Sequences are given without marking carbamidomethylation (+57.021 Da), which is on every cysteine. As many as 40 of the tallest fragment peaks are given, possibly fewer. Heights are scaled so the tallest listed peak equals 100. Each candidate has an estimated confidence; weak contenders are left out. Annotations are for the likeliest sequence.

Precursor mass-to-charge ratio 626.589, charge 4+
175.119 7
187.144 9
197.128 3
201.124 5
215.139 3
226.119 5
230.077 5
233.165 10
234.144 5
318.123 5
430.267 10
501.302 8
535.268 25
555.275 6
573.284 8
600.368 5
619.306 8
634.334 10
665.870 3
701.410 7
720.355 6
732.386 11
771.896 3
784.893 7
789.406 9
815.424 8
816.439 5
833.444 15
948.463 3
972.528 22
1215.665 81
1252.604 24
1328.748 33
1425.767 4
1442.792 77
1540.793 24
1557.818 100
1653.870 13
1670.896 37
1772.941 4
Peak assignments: 175.119 y1+ +R, 535.268 y4+ +SIC, 634.334 y5+ +V, 972.528 y8+ +PQL, 1215.665 y10+ +SR, 1328.748 y11+ +L, 1442.792 y12+ +N, 1557.818 y13+ +D, 1670.896 y14+ +L, 619.306 b5+, 732.386 b6+ +L, 833.444 b7+ +T, 318.123 y2-NH3+, 1425.767 y12-NH3+, 1540.793 y13-NH3+, 1653.870 y14-NH3+, 815.424 b7-H2O+, 233.165 a2+, 187.144 internal LT-CO, 197.128 internal LT-H2O, 201.124 internal LS, 215.139 internal LT, 226.119 internal PQ, 230.077 internal DN
Rank 1: IFKDDLTLDNLSRPQLVSICR
Conf.: high, 99%
Modified residues: only the fixed ones | Elemental formula: C109H183N31O34S | Share of listed intensity explained: 82% | Bond coverage: 11 of 20 | Protein: Letm1 RBD domain-containing protein (BJF96_g4382, A0A2J8C5T7) | Residues: 307-327 | Measured neutral mass: 2502.327 Da

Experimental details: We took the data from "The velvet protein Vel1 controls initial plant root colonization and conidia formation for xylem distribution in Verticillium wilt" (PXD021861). Origin (species): Verticillium dahliae JR2. Recorded for this sample: strain: JR2; material: mycelium; medium: potato dextrose medium; time: 72 h growth; extract: GFP-Trap affinity pull-down. Enzymatic digestion was performed using trypsin. The data come from Q Exactive HF. Note that fragments of known charge are reported as if singly charged.